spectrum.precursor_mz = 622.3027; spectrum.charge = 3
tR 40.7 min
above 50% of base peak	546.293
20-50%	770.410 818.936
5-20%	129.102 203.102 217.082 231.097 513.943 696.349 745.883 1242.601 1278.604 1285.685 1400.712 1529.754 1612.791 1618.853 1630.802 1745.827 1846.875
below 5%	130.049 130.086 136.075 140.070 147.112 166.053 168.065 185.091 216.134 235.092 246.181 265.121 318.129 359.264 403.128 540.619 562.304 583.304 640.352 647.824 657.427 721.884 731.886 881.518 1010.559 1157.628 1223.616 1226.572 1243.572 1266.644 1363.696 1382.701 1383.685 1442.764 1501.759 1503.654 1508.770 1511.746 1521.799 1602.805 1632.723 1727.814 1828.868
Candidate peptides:
1. SKKSLLSHEFQDETDT | 99%
Mods: none
Calculated monoisotopic mass: 1863.8850 Da
Precursor mass error: +0.7 ppm
Share of listed intensity explained: 24%
Backbone bonds with an ion: 10 of 15
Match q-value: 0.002
Protein: Carboxypeptidase D (CPD, O75976)
Protein positions: 1355-1370
Taxon: Homo sapiens
Residues the ladder does not order: S1-K2, K3-L6, S7-H8
Ion assignments: 235.092 [y2 +DT]; 216.134 [b2 +SK]; 657.427 [b6]; 881.518 [b8 +SH]; 1010.559 [b9 +E]; 1157.628 [b10 +F]; 1285.685 [b11 +Q]; 1400.712 [b12 +D]; 1529.754 [b13 +E]; 1630.802 [b14 +T]; 1745.827 [b15 +D]; 217.082 [y2-H2O]; 318.129 [y3-H2O]; 1503.654 [y13-H2O]; 1632.723 [y14-NH3]; 1382.701 [b12-H2O]; 1383.685 [b12-NH3]; 1511.746 [b13-H2O]; 1612.791 [b14-H2O]; 1727.814 [b15-H2O]; 1501.759 [a13]; 1602.805 [a14]

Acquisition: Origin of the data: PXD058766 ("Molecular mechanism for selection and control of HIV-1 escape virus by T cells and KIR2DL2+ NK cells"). The study's record names Homo sapiens and Human immunodeficiency virus 1. Sample details: strain: CD4.221-C*12:02; material: B lymphoblastoid cells; treatment: HIV-1 NL4-3 infection; genotype: virus wild type; time: 3 days post infection; extract: HLA class I peptides (W6/32 immunoprecipitation); fraction: even fraction pool. Was there a digestion step? No, the peptides were measured without protease treatment. Recorded on Q Exactive HF.